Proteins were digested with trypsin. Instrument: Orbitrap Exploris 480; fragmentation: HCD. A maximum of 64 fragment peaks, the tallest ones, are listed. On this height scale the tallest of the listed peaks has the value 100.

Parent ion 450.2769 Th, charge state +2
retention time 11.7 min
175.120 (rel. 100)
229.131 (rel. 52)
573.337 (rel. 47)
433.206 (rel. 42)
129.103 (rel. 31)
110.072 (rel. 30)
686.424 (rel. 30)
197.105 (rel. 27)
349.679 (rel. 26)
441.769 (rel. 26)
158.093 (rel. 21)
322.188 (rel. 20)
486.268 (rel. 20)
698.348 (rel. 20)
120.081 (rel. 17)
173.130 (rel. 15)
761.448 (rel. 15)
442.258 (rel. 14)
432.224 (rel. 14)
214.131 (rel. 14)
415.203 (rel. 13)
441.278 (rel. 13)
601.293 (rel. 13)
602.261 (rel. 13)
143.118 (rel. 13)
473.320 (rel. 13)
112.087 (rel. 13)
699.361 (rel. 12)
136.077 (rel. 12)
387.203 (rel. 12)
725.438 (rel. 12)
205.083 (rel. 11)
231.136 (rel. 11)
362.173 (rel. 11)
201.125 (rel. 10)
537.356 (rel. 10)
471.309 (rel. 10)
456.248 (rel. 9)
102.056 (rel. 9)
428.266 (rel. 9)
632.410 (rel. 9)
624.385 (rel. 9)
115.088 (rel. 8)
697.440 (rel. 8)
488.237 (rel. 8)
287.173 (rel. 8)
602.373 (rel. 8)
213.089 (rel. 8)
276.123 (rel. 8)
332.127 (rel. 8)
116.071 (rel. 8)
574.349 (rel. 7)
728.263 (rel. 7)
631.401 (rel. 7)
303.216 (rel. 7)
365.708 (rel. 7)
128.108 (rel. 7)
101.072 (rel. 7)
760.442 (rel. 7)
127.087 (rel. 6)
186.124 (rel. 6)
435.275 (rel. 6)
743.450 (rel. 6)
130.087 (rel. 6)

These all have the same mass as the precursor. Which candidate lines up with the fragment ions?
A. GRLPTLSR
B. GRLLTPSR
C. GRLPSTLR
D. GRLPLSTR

Choice D, GRLPLSTR.

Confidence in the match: very strong
Peak labels: 112.087 -> Imm-R-NH3, 158.093 -> y1-NH3, 175.120 -> y1, 197.105 -> b2-NH3, 214.131 -> b2, 287.173 -> y5++, 441.278 -> parent-H2O++, 441.769 -> parent-NH3++, 537.356 -> b5, 573.337 -> y5, 624.385 -> b6, 686.424 -> y6, 697.440 -> a7, 725.438 -> b7